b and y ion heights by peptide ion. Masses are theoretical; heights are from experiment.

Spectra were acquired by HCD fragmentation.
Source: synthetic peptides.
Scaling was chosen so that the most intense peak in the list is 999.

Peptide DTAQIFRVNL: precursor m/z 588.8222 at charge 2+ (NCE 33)
217.082 200 b2
288.119 60 b3
324.695 20 y5²⁺
416.178 160 b4
501.314 240 y4
529.262 30 b5
648.383 999 y5
761.467 779 y6
889.525 320 y7
960.562 190 y8

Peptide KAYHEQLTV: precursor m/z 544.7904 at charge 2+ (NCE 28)
110.071 20 H immonium
118.086 110 y1
200.139 30 b2
219.134 749 y2
315.156 20 b5²⁺
332.218 40 y3
363.203 50 b3
379.185 480 b6²⁺
435.727 679 b7²⁺
460.277 20 y4
486.251 999 b8²⁺
500.262 180 b4
589.319 20 y5
629.304 140 b5
726.378 70 y6
757.363 310 b6
870.447 569 b7
889.441 40 y7
960.479 40 y8
971.495 120 b8

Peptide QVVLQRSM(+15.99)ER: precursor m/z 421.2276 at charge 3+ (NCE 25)
175.119 46 y1
228.134 46 b2
347.669 93 y5²⁺
411.698 651 y6²⁺
468.240 999 y7²⁺
517.774 953 y8²⁺
567.308 93 y9²⁺